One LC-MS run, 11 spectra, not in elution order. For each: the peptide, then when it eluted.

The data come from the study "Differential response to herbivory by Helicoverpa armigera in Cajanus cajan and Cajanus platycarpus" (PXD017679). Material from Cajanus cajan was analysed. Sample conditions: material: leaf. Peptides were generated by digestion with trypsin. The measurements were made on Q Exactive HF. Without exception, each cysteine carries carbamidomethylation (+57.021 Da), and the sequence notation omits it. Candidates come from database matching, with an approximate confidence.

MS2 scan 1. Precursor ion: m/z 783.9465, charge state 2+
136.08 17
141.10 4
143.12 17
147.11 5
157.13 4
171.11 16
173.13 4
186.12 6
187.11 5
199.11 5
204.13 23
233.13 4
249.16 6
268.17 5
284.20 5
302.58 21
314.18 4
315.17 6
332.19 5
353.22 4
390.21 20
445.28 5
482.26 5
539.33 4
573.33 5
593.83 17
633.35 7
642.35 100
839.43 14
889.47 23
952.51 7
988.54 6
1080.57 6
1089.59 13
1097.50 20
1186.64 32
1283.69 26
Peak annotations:
| m/z | ion |
|---|---|
| 147.11 | y1 |
| 204.13 | y2 |
| 332.19 | y3 |
| 445.28 | y4 |
| 573.33 | y5 |
| 889.47 | y8 |
| 988.54 | y9 |
| 1089.59 | y10 |
| 1186.64 | y11 |
| 593.83 | y11^2 |
| 1283.69 | y12 |
| 642.35 | y12^2 |
| 171.11 | b2 |
| 284.20 | b3 |
| 186.12 | y2-18 |
| 187.11 | y2-17 |
| 314.18 | y3-18 |
| 315.17 | y3-17 |
| 633.35 | y12-18^2 |
| 143.12 | a2 |
| 199.11 | internal-PT |
| 482.26 | internal-PPTVS |
Suggested sequence: GLLPPTVSTQQLQGK (confidence 99%)
Eluted at 69.8 min

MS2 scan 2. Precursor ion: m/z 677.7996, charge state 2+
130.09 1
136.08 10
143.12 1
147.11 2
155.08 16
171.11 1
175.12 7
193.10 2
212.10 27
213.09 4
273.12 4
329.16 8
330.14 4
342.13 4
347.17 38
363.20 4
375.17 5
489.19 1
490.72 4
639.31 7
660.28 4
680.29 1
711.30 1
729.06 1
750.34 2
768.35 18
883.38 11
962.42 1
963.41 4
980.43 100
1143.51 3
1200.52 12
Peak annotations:
| m/z | ion |
|---|---|
| 175.12 | y1 |
| 363.20 | y3 |
| 639.31 | y5 |
| 768.35 | y6 |
| 883.38 | y7 |
| 980.43 | y8 |
| 490.72 | y8^2 |
| 1200.52 | y10 |
| 155.08 | b2 |
| 212.10 | b3 |
| 375.17 | b4 |
| 750.34 | y6-18 |
| 962.42 | y8-18 |
| 963.41 | y8-17 |
| 347.17 | a4 |
| 213.09 | internal-PD |
| 342.13 | internal-PDE |
| 136.08 | Y immonium |
Suggested sequence: GPGYPDEFESTR (confidence 99%)
Eluted at 49.9 min

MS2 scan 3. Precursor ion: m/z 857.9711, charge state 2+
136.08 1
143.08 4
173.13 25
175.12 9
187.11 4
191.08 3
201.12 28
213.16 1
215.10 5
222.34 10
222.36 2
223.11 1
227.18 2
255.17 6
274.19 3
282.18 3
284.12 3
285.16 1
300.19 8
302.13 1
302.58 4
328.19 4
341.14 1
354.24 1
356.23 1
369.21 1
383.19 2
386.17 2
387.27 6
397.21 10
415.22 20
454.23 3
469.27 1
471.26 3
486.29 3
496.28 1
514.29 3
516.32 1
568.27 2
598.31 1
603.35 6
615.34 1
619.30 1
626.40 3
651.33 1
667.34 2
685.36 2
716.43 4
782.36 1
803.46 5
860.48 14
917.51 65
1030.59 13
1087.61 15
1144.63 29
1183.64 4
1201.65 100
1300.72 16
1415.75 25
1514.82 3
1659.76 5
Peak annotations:
| m/z | ion |
|---|---|
| 175.12 | y1 |
| 274.19 | y2 |
| 387.27 | y3 |
| 516.32 | y4 |
| 603.35 | y5 |
| 716.43 | y6 |
| 803.46 | y7 |
| 860.48 | y8 |
| 917.51 | y9 |
| 1030.59 | y10 |
| 1087.61 | y11 |
| 1144.63 | y12 |
| 1201.65 | y13 |
| 1300.72 | y14 |
| 1415.75 | y15 |
| 1514.82 | y16 |
| 201.12 | b2 |
| 300.19 | b3 |
| 415.22 | b4 |
| 514.29 | b5 |
| 685.36 | b8 |
| 1183.64 | y13-18 |
| 282.18 | b3-18 |
| 397.21 | b4-18 |
| 496.28 | b5-18 |
| 667.34 | b8-18 |
| 173.13 | a2 |
| 486.29 | a5 |
| 187.11 | internal-VD-28 |
| 213.16 | internal-LV |
| 215.10 | internal-VD |
| 285.16 | internal-GGGI |
| 328.19 | internal-LVD |
Suggested sequence: SLVDVGGGIGGSLSEIVR (confidence 99%)
Eluted at 95.8 min

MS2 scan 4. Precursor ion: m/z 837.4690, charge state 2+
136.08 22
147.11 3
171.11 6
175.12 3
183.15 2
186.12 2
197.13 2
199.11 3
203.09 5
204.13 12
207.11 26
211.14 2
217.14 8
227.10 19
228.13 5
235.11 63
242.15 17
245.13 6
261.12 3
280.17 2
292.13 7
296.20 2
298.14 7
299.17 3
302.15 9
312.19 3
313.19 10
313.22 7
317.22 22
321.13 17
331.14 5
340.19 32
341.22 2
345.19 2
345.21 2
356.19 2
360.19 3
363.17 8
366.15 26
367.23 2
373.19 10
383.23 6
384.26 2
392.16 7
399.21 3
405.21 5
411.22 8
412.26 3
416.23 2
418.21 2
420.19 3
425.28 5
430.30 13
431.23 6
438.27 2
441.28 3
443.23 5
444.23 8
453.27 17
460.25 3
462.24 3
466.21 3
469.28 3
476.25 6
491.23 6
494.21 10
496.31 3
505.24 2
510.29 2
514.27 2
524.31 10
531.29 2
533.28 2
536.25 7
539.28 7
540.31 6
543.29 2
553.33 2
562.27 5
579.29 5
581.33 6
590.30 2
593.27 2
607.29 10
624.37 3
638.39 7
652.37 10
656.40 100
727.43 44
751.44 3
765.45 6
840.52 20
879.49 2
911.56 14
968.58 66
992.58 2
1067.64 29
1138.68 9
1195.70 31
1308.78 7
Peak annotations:
| m/z | ion |
|---|---|
| 147.11 | y1 |
| 204.13 | y2 |
| 317.22 | y3 |
| 430.30 | y4 |
| 656.40 | y6 |
| 727.43 | y7 |
| 840.52 | y8 |
| 911.56 | y9 |
| 968.58 | y10 |
| 1067.64 | y11 |
| 1138.68 | y12 |
| 1195.70 | y13 |
| 1308.78 | y14 |
| 235.11 | b2 |
| 366.15 | b3 |
| 536.25 | b5 |
| 607.29 | b6 |
| 186.12 | y2-18 |
| 638.39 | y6-18 |
| 207.11 | a2 |
| 579.29 | a6 |
| 171.11 | internal-LG |
| 199.11 | internal-PE-28 |
| 203.09 | internal-AM |
| 217.14 | internal-ML-28 |
| 227.10 | internal-PE |
| 228.13 | internal-GAV |
| 242.15 | internal-LGA |
| 245.13 | internal-ML |
| 298.14 | internal-APE |
| 299.17 | internal-AVGA |
| 302.15 | internal-MLG |
| 313.19 | internal-GAIA |
| 340.19 | internal-PEI |
| 341.22 | internal-LGAV |
| 373.19 | internal-AMLG |
| 411.22 | internal-IAPE |
| 453.27 | internal-PEIL |
| 510.29 | internal-PEILG |
| 136.08 | Y immonium |
Suggested sequence: YAMLGAVGAIAPEILGK (confidence 99%)
Eluted at 108.0 min

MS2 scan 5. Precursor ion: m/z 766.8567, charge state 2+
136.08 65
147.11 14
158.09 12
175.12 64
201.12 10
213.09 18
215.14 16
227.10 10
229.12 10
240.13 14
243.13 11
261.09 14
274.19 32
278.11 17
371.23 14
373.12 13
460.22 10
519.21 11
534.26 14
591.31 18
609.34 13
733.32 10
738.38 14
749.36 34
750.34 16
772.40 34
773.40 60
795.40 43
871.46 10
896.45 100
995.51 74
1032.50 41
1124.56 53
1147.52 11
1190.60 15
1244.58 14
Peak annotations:
| m/z | ion |
|---|---|
| 175.12 | y1 |
| 274.19 | y2 |
| 591.31 | y5 |
| 738.38 | y6 |
| 795.40 | y7 |
| 896.45 | y8 |
| 995.51 | y9 |
| 1124.56 | y10 |
| 278.11 | b3 |
| 158.09 | y1-17 |
| 201.12 | internal-VT |
| 229.12 | internal-EV |
| 261.09 | internal-ME |
| 136.08 | Y immonium |
Suggested sequence: GGYMEVTGFSTEVR (confidence 99%)
Eluted at 71.5 min

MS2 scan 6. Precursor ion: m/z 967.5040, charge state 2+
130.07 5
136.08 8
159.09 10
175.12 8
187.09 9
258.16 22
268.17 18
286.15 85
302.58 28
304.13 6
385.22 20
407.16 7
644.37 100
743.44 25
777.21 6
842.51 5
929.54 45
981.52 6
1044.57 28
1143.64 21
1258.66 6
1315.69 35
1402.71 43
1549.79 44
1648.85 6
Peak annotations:
| m/z | ion |
|---|---|
| 175.12 | y1 |
| 644.37 | y6 |
| 743.44 | y7 |
| 842.51 | y8 |
| 929.54 | y9 |
| 1044.57 | y10 |
| 1143.64 | y11 |
| 1258.66 | y12 |
| 1315.69 | y13 |
| 1402.71 | y14 |
| 1549.79 | y15 |
| 1648.85 | y16 |
| 286.15 | b2 |
| 385.22 | b3 |
| 258.16 | a2 |
| 407.16 | internal-FSGD |
| 159.09 | W immonium |
Suggested sequence: VWVFSGDVDSVVPVTATR (confidence 99%)
Eluted at 97.0 min

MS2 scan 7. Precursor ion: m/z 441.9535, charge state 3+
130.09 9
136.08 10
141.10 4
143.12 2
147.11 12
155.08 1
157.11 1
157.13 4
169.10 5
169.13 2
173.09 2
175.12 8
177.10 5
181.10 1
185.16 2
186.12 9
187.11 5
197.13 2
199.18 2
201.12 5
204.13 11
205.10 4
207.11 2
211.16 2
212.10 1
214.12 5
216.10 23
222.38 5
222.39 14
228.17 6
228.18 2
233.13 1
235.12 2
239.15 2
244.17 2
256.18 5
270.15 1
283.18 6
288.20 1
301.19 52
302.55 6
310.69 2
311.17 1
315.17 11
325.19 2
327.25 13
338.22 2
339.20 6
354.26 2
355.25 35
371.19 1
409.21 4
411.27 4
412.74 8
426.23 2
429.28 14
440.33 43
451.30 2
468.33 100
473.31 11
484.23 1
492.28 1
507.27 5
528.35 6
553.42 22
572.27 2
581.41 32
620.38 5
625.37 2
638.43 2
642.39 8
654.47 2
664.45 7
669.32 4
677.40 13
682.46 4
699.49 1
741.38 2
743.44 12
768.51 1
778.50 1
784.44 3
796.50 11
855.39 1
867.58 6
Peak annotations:
| m/z | ion |
|---|---|
| 147.11 | y1 |
| 204.13 | y2 |
| 301.19 | y3 |
| 429.28 | y4 |
| 528.35 | y5 |
| 642.39 | y6 |
| 743.44 | y7 |
| 256.18 | b2 |
| 355.25 | b3 |
| 468.33 | b4 |
| 581.41 | b5 |
| 682.46 | b6 |
| 796.50 | b7 |
| 130.09 | y1-17 |
| 186.12 | y2-18 |
| 187.11 | y2-17 |
| 283.18 | y3-18 |
| 411.27 | y4-18 |
| 625.37 | y6-17 |
| 239.15 | b2-17 |
| 338.22 | b3-17 |
| 451.30 | b4-17 |
| 664.45 | b6-18 |
| 778.50 | b7-18 |
| 228.18 | a2 |
| 327.25 | a3 |
| 440.33 | a4 |
| 553.42 | a5 |
| 654.47 | a6 |
| 768.51 | a7 |
| 155.08 | internal-PG |
| 214.12 | internal-NV |
| 216.10 | internal-TN |
| 228.17 | internal-VK |
| 315.17 | internal-TNV |
Suggested sequence: RVVLITNVKPGK (confidence 99%)
Eluted at 42.3 min

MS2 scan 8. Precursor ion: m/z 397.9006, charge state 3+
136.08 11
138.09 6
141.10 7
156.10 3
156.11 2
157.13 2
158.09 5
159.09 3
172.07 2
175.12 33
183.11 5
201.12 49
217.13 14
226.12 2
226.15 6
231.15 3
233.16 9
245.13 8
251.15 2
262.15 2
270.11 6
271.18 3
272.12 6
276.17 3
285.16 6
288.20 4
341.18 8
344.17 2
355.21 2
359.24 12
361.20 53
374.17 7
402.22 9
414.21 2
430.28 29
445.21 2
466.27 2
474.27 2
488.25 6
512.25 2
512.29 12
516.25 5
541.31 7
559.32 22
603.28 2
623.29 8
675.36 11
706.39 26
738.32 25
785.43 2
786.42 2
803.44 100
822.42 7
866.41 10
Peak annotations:
| m/z | ion |
|---|---|
| 175.12 | y1 |
| 288.20 | y2 |
| 359.24 | y3 |
| 430.28 | y4 |
| 559.32 | y5 |
| 706.39 | y6 |
| 803.44 | y7 |
| 402.22 | y7^2 |
| 466.27 | y8^2 |
| 158.09 | y1-17 |
| 271.18 | y2-17 |
| 541.31 | y5-18 |
| 785.43 | y7-18 |
| 786.42 | y7-17 |
| 233.16 | a2 |
| 217.13 | internal-PF-28 |
| 226.15 | internal-KP |
| 245.13 | internal-PF |
| 272.12 | internal-EAA |
| 276.17 | internal-FK |
| 374.17 | internal-PFE |
| 445.21 | internal-PFEA |
| 516.25 | internal-PFEAA |
Suggested sequence: LFKPFEAAIR (confidence 99%)
Eluted at 68.8 min

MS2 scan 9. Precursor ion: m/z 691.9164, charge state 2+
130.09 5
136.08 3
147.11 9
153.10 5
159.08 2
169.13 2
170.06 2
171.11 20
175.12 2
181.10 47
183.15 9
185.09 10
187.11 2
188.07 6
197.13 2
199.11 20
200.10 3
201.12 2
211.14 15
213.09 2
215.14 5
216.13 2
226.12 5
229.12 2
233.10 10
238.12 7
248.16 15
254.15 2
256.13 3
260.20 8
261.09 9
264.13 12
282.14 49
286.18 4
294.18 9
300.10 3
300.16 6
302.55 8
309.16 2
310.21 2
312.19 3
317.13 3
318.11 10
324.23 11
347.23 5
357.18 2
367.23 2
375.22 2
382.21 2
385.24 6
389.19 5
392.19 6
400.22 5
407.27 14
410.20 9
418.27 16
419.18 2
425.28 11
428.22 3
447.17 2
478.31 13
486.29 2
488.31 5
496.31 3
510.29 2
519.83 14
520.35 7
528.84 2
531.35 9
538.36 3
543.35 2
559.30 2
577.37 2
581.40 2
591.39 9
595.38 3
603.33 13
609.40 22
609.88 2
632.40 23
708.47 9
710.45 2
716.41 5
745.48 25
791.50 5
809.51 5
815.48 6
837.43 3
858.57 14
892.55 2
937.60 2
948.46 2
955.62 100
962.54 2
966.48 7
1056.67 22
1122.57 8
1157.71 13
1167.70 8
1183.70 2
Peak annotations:
| m/z | ion |
|---|---|
| 147.11 | y1 |
| 248.16 | y2 |
| 347.23 | y3 |
| 418.27 | y4 |
| 531.35 | y5 |
| 632.40 | y6 |
| 745.48 | y7 |
| 858.57 | y8 |
| 955.62 | y9 |
| 478.31 | y9^2 |
| 1056.67 | y10 |
| 528.84 | y10^2 |
| 1157.71 | y11 |
| 226.12 | b3 |
| 428.22 | b5 |
| 130.09 | y1-17 |
| 937.60 | y9-18 |
| 519.83 | y10-18^2 |
| 309.16 | b4-18 |
| 410.20 | b5-18 |
| 400.22 | a5 |
| 282.14 | internal-PTT-18 |
| 286.18 | internal-TIA |
| 294.18 | internal-TPL-18 |
| 300.16 | internal-PTT |
| 312.19 | internal-TPL |
| 324.23 | internal-PLI |
| 385.24 | internal-TIAV |
| 425.28 | internal-TPLI |
| 510.29 | internal-PTTPL |
| 538.36 | internal-PLITI |
| 609.40 | internal-PLITIA |
Suggested sequence: GAPTTPLITIAVTK (confidence 99%)
Eluted at 80.8 min

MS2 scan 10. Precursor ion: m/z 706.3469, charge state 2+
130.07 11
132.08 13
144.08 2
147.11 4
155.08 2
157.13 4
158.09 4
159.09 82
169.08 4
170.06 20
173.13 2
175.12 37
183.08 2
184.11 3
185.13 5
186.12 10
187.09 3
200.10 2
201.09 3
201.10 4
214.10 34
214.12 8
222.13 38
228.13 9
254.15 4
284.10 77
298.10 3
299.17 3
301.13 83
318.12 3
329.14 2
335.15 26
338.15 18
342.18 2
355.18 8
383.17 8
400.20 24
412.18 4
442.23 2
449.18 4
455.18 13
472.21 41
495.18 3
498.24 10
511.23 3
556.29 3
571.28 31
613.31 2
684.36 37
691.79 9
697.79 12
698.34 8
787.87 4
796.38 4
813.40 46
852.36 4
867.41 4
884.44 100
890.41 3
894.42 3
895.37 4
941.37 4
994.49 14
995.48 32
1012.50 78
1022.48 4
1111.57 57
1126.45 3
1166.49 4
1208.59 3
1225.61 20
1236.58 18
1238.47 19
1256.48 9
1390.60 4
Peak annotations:
| m/z | ion |
|---|---|
| 175.12 | y1 |
| 335.15 | y2 |
| 472.21 | y3 |
| 571.28 | y4 |
| 684.36 | y5 |
| 813.40 | y6 |
| 884.44 | y7 |
| 1012.50 | y8 |
| 1111.57 | y9 |
| 556.29 | y9^2 |
| 1225.61 | y10 |
| 613.31 | y10^2 |
| 301.13 | b2 |
| 400.20 | b3 |
| 158.09 | y1-17 |
| 318.12 | y2-17 |
| 455.18 | y3-17 |
| 796.38 | y6-17 |
| 867.41 | y7-17 |
| 994.49 | y8-18 |
| 995.48 | y8-17 |
| 498.24 | y8-17^2 |
| 1208.59 | y10-17 |
| 284.10 | b2-17 |
| 383.17 | b3-17 |
| 511.23 | b4-17 |
| 183.08 | internal-AE-18 |
| 186.12 | internal-NV-28 |
| 200.10 | internal-QA |
| 201.09 | internal-AE |
| 214.12 | internal-NV |
| 228.13 | internal-VQ |
| 298.10 | internal-HC |
| 299.17 | internal-VQA |
| 329.14 | internal-QAE |
| 342.18 | internal-NVQ |
| 442.23 | internal-QAEL |
| 159.09 | W immonium |
Suggested sequence: WNVQAELVHCR (confidence 99%)
Eluted at 60.1 min

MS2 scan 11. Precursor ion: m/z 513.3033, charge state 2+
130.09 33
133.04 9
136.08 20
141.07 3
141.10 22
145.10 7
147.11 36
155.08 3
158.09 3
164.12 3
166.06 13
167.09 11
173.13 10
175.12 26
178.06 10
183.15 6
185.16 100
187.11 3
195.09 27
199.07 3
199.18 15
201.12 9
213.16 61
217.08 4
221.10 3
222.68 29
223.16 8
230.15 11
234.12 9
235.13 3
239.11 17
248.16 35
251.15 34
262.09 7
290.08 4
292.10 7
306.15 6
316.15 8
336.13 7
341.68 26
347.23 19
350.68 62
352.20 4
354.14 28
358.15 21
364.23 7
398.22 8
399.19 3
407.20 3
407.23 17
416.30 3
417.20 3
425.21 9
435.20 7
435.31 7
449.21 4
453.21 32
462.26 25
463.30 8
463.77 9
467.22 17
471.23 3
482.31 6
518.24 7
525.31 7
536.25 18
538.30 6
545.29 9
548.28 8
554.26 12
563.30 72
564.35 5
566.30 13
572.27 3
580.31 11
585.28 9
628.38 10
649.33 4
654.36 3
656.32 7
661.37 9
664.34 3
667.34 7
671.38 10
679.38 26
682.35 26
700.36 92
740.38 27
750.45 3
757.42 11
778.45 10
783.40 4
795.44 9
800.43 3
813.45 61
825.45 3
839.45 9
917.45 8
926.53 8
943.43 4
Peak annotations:
| m/z | ion |
|---|---|
| 147.11 | y1 |
| 248.16 | y2 |
| 347.23 | y3 |
| 462.26 | y4 |
| 563.30 | y5 |
| 700.36 | y6 |
| 350.68 | y6^2 |
| 813.45 | y7 |
| 407.23 | y7^2 |
| 926.53 | y8 |
| 463.77 | y8^2 |
| 213.16 | b2 |
| 463.30 | b4 |
| 564.35 | b5 |
| 679.38 | b6 |
| 778.45 | b7 |
| 130.09 | y1-17 |
| 230.15 | y2-18 |
| 545.29 | y5-18 |
| 682.35 | y6-18 |
| 341.68 | y6-18^2 |
| 795.44 | y7-18 |
| 398.22 | y7-18^2 |
| 661.37 | b6-18 |
| 185.16 | a2 |
| 435.31 | a4 |
| 750.45 | a7 |
| 173.13 | internal-VT-28 |
| 199.07 | internal-TD-18 |
| 201.12 | internal-VT |
| 217.08 | internal-TD |
| 221.10 | internal-HT-18 |
| 223.16 | internal-IH-28 |
| 239.11 | internal-HT |
| 251.15 | internal-IH |
| 316.15 | internal-TDV |
| 336.13 | internal-HTD-18 |
| 352.20 | internal-IHT |
| 354.14 | internal-HTD |
| 364.23 | internal-LIH |
| 417.20 | internal-TDVT |
| 453.21 | internal-HTDV |
| 467.22 | internal-IHTD |
Suggested sequence: VLIHTDVTK (confidence 99%)
Eluted at 38.3 min